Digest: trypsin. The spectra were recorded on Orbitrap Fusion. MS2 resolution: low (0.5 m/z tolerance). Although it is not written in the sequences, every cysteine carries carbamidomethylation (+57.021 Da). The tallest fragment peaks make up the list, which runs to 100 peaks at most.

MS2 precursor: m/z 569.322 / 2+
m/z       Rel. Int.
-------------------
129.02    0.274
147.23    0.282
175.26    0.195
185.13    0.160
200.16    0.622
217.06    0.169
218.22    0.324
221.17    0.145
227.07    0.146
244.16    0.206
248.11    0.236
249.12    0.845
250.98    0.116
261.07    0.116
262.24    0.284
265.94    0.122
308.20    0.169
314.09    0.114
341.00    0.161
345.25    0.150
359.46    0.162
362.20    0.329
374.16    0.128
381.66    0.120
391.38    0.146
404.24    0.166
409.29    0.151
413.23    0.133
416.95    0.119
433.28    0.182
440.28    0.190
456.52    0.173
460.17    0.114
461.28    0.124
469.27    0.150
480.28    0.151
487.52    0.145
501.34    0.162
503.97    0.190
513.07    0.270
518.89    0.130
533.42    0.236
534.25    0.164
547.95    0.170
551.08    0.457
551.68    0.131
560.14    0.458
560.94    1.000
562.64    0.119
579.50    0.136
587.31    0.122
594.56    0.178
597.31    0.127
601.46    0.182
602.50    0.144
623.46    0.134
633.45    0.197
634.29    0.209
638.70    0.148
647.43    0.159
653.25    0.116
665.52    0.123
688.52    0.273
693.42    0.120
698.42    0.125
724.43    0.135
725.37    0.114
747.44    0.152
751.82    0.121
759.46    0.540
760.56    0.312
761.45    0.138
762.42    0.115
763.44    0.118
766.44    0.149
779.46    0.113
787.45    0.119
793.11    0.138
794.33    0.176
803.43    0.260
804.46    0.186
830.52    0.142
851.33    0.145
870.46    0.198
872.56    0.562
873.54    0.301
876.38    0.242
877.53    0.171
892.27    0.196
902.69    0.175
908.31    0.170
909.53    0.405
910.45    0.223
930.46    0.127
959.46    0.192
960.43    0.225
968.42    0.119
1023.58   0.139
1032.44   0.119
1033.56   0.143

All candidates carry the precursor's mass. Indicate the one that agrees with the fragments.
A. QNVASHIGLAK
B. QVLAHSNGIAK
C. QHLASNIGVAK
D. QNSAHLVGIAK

C fits best.

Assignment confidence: near certain, 99%
Ion assignments: {"147.23": "y1", "200.16": "y2-18", "218.22": "y2", "248.11": "b2-18", "249.12": "b2-17", "362.20": "b3-17", "433.28": "b4-17", "560.14": "prec-18^2+", "601.46": "y6", "688.52": "y7", "747.44": "b7-17", "759.46": "y8", "760.56": "y8 13C", "872.56": "y9", "873.54": "y9 13C"}